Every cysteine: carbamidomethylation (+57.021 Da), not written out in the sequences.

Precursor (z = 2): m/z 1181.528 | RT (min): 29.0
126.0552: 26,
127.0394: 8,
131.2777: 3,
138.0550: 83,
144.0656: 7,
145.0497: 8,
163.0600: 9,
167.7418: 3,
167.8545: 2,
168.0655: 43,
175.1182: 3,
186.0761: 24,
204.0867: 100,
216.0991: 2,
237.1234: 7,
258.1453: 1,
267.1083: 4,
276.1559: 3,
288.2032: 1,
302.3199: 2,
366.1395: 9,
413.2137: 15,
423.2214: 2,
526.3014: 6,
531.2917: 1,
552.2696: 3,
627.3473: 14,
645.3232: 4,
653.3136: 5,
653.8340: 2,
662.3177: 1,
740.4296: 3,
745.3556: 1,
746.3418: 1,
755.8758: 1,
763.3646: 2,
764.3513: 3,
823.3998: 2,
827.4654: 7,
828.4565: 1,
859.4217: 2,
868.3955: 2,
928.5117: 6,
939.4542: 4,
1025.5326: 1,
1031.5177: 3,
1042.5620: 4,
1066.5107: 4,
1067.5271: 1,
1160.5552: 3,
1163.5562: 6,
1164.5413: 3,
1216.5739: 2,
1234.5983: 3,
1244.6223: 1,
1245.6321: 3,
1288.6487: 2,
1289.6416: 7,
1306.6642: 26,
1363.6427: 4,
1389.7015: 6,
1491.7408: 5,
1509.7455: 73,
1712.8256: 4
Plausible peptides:
1. TYN[Glycan:HexNAc2Hex4]TSITIHEK at M+1 | 0.90
Modified residues: an N-glycan of composition HexNAc2Hex4 on N3; Elemental formula: C97H157N17O50; Monoisotopic mass: 2360.0265 Da; Explained intensity: 76%; Cleavages seen: 9 of 10; Measured neutral mass: 2361.041 Da (M+1 peak); Residues whose order the peaks leave open: T1-Y2
What each peak is: 276.1559 y(2), 413.2137 y(3), 526.3014 y(4), 627.3473 y(5), 740.4296 y(6), 827.4654 y(7), 928.5117 y(8), 1042.5620 y(9), 1031.5177 b(9), 1160.5552 b(10), 258.1453 y(2)-18, 1025.5326 y(9)-17, 662.3177 b(6)-18, 763.3646 b(7)-18, 764.3513 b(7)-17, 237.1234 a(2), 138.0550 HexNAc fragment oxonium, 144.0656 HexNAc fragment oxonium, 168.0655 HexNAc-2H2O oxonium, 186.0761 HexNAc-H2O oxonium, 204.0867 HexNAc oxonium, 366.1395 HexHexNAc oxonium, 653.8340 Y0^2+, 1306.6642 Y0, 1509.7455 Y1, 1712.8256 Y2, 216.0991 int(NT), 267.1083 int(HE)

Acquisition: The origin of the sample is Mus musculus. The sample: material: prostate; treatment: untreated; time: 8 weeks. Protease for the digest: trypsin. Tandem mass spectra were obtained on Q Exactive by means of HCD fragmentation.